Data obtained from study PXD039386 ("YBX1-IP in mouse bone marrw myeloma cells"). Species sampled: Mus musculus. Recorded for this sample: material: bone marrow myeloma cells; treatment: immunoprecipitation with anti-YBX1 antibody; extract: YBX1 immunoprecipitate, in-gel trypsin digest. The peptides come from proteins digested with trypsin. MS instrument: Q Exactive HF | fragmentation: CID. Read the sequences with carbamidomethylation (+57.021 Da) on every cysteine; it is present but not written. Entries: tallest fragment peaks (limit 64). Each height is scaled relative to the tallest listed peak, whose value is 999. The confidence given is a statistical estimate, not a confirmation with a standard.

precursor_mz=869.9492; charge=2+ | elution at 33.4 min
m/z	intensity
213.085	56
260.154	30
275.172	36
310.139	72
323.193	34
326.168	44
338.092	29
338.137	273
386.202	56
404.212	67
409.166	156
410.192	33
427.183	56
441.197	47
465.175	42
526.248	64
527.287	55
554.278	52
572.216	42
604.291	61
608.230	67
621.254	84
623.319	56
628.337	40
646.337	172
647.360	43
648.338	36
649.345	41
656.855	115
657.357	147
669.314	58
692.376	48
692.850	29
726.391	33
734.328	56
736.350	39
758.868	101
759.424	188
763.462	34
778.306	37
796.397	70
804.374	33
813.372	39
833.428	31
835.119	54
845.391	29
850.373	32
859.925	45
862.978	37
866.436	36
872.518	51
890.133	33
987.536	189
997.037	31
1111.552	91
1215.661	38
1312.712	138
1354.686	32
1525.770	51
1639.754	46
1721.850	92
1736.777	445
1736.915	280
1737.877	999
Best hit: EPEAPDLDLIEIEQK (0.99)
PTMs: none; Error: +9.5 ppm; Intensity explained: 35%; Backbone bonds with an ion: 9 of 14; Protein match: Sorting nexin-9 (Snx9, Q91VH2); Position in protein: 384-398; Termini: one end was not made by the enzyme
Interpreted peaks:
y2: 275.172
y3: 404.212
y5: 646.337
y6: 759.424
y7: 872.518
y8: 987.536
y10: 1215.661
y11: 1312.712
y11²⁺: 656.855
y12²⁺: 692.376
b4: 427.183
y3-H2O: 386.202
y5-H2O: 628.337
y11-NH3²⁺: 648.338
b3-H2O: 338.137
b4-H2O: 409.166
b6-H2O: 621.254
b7-H2O: 734.328
internal-PDLD: 441.197
y11²⁺ M+1: 657.357